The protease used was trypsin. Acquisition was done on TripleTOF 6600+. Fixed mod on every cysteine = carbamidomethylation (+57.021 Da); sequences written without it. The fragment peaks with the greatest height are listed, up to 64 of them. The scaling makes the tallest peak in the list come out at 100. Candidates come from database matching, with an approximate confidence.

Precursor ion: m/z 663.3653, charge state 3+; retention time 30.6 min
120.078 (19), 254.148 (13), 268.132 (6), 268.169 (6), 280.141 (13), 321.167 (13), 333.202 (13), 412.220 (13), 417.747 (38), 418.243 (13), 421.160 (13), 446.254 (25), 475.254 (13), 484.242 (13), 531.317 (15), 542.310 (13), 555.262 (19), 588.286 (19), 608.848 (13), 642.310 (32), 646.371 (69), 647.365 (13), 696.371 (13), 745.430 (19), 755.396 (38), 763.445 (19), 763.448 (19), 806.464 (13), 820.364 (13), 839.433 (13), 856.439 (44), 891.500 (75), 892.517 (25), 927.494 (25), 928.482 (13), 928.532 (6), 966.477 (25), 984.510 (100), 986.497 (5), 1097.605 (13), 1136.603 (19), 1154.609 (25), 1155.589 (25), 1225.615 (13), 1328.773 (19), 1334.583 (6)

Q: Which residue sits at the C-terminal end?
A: Lysine, written K.

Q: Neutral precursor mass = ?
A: The neutral mass is 1987.074 Da, from (m/z − 1.00728) × 3.

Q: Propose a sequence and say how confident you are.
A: HAALVATVAGLGATLSAYSSK
Conf.: almost certain

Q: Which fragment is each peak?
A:
b(3): 280.141
b(9)++: 417.747
b(10)++: 446.254
y(4): 484.242
b(12)++: 531.317
y(6): 642.310
b(7)-H2O: 646.371
b(8)-H2O: 745.430
y(7): 755.396
b(8): 763.445
y(8): 856.439
b(10): 891.500
y(9): 927.494
y(10)-H2O: 966.477
y(10): 984.510
y(11): 1097.605
y(12)-H2O: 1136.603
y(12): 1154.609
b(15)-H2O: 1328.773